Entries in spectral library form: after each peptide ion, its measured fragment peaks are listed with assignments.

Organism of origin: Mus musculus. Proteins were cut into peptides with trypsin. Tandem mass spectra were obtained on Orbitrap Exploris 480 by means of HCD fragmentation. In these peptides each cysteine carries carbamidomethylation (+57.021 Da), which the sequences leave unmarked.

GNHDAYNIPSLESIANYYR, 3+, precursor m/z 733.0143
110.071|111 "imm(H)"
120.081|93
129.102|115
136.076|200 "imm(Y)"
143.118|70
157.097|102 "internal-PS-CO"
159.093|98
167.081|140 "internal-PS-H2O"
175.119|151 "y1"
185.092|152 "internal-PS"
185.164|72
200.140|136 "internal-NI-CO"
201.123|77 "internal-SL"
228.133|60 "internal-NI"
280.166|139 "internal-IPS-H2O"
298.176|91 "internal-IPS"
338.181|78 "y2"
378.140|85 "b7-NH3++"
420.686|55
424.159|90 "b4"
427.220|181 "internal-PSLE"
429.200|79
434.683|64 "b8-NH3++"
443.198|74 "b8++"
495.196|130 "b5"
496.237|71
501.244|72 "y3"
514.249|65 "internal-PSLES"
526.733|69 "b10-NH3++"
535.240|70 "b10++"
560.267|66
560.764|68
615.290|287 "y4"
616.280|68
656.826|256 "y11++"
658.260|126 "b6"
686.327|850 "y5"
694.354|54
694.697|100
755.266|55 "b7-NH3"
772.301|680 "b7"
799.408|214 "y6"
843.934|67
857.399|168
868.363|200 "b8-NH3"
882.421|63
885.386|999 "b8"
886.433|846 "y7"
898.971|119
936.962|160
960.505|57
970.502|57
986.505|71
1015.484|505 "y8"
1051.465|89 "b10-H2O"
1052.438|57 "b10-NH3"
1069.469|71 "b10"
1128.574|192 "y9"
1215.607|236 "y10"
1294.643|89 "y11-H2O"
1295.623|67 "y11-NH3"
1312.655|647 "y11"
1380.626|78 "b13-H2O"
1386.704|70
Confidence: very high